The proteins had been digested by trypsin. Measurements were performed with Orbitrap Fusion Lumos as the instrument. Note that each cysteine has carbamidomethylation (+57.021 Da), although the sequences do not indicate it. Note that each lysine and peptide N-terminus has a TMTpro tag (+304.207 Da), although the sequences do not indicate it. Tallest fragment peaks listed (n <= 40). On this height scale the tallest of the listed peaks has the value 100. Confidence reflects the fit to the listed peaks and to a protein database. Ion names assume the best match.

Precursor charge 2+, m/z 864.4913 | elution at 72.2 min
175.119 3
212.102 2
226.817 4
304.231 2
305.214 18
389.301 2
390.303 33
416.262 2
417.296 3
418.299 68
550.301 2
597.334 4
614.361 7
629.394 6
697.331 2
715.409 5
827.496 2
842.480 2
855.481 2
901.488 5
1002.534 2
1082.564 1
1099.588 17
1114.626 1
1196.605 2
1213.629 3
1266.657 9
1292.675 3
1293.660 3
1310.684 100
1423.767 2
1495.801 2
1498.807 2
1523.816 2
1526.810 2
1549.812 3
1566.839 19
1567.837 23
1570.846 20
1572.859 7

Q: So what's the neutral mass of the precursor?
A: Using (m/z − 1.00728) × 2, the mass is 1726.968 Da.

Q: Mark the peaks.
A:
- 175.119: y1
- 416.262: y4
- 614.361: y6
- 715.409: y7
- 901.488: y8
- 1002.534: y9
- 1099.588: y10
- 550.301: y10^2
- 1213.629: y11
- 1310.684: y12
- 418.299: b1
- 629.394: b3
- 827.496: b5
- 1114.626: b7
- 597.334: y6-17
- 1082.564: y10-17
- 1196.605: y11-17
- 1292.675: y12-18
- 1293.660: y12-17
- 390.303: a1
- 855.481: parent-18^2
- 212.102: internal-PN
- 697.331: internal-PNPTWT
- 305.214: tag ion

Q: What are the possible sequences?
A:
#1 IPNPTWTPTAGIR [99%]

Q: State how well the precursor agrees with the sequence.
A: We calculate m/z 864.4918, so the error is -0.6 ppm.

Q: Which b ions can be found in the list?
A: b1, b3, b5 and b7.

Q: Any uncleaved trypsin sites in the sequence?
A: Missed cleavages: none.

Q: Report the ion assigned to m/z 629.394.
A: That's b3 at m/z 629.394, in other words the first 3 residues (IPN), charge 1+.